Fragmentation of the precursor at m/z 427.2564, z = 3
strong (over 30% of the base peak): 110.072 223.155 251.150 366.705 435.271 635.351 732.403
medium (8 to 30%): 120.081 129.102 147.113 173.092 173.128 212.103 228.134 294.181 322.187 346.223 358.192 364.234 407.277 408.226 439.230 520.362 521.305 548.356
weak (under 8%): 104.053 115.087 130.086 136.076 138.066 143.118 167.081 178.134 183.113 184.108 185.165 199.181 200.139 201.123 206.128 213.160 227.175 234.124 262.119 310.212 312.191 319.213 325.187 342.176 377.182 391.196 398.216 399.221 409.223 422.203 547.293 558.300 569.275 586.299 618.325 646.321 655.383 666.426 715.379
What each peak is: {"147.113": "y1", "294.181": "y2", "408.226": "y3", "521.305": "y4", "635.351": "y5", "732.403": "y6", "366.705": "y6 2+", "251.150": "b2", "364.234": "b3", "435.271": "b4", "548.356": "b5", "129.102": "y1-H2O", "130.086": "y1-NH3", "391.196": "y3-NH3", "618.325": "y5-NH3", "715.379": "y6-NH3", "358.192": "y6-NH3 2+", "346.223": "b3-H2O", "223.155": "a2", "407.277": "a4", "520.362": "a5", "184.108": "PN-CO internal", "199.181": "IL-CO internal", "200.139": "NL-CO internal", "212.103": "PN internal", "227.175": "IL internal", "228.134": "NL internal", "234.124": "NF-CO internal", "262.119": "NF internal", "325.187": "LPN internal", "342.176": "NLN internal", "439.230": "PNLN internal", "586.299": "PNLNF internal", "110.072": "imm(H)", "120.081": "imm(F)"}
Best match: HILALPNLNFK
Conf.: almost certain
Modifications: none
Calculated monoisotopic mass: 1278.7448 Da
Source protein: D-serine dehydratase-like domain-containing protein (NEMVEDRAFT_v1g216488, A7SRW6)
Organism: Nematostella vectensis
Order not fixed by the main ion series: H1-I2

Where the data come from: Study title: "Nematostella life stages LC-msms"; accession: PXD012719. Organism(s): Nematostella vectensis. Enzymatic digestion was performed using trypsin. Measured on Q Exactive (HCD).